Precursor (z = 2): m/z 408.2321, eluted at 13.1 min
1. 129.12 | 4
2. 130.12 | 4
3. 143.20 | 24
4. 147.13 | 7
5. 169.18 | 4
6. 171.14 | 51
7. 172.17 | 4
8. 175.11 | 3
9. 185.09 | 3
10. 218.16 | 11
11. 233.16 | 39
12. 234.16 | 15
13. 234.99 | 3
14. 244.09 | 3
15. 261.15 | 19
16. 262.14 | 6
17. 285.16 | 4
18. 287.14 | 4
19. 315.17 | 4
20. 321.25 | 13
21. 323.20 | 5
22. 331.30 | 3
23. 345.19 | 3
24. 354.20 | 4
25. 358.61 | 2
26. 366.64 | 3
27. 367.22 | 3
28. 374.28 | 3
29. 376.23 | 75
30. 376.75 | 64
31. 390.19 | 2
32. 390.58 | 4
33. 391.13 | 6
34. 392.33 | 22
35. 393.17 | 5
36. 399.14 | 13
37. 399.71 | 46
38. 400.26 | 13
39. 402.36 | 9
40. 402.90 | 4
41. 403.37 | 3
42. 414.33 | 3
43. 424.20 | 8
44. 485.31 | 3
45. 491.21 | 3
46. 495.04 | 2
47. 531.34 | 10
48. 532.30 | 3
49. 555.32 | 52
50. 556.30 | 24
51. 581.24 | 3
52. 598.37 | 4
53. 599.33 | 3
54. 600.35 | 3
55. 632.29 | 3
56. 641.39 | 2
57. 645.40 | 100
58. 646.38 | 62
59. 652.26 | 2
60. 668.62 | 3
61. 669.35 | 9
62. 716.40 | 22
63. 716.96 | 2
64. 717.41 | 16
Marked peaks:
y1 +K: 147.13
y2 +A: 218.16
y3 +I: 331.30
y4 +A: 402.36
y5 +E: 531.34
y6 +N: 645.40
y7 +A: 716.40
b2 +VA: 171.14
b3 +N: 285.16
b4 +E: 414.33
b5 +A: 485.31
b6 +I: 598.37
b7 +A: 669.35
y1-H2O: 129.12
y1-NH3: 130.12
b6-NH3: 581.24
b7-NH3: 652.26
a2: 143.20
a7: 641.39
precursor-H2O^2: 399.71
y5 isotope: 532.30
Leading candidate: VANEAIAK [0.99]
Molecular formula: C35H62N10O12
Bonds covered: 7 of 7
Source protein: P-type Ca(2+) transporter (AB1Y20_021595, A0AB34JMQ3)
Location: 503-510
Protein's organism: Prymnesium parvum
Precursor neutral mass: 814.450 Da
Residues the ladder does not order: none

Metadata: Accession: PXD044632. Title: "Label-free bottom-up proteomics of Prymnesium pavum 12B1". The biological material was derived from Prymnesium parvum. Proteins were proteolysed with trypsin. The instrument was Orbitrap Fusion, and the fragmentation method was CID. Fragment m/z values are accurate only to about 0.5.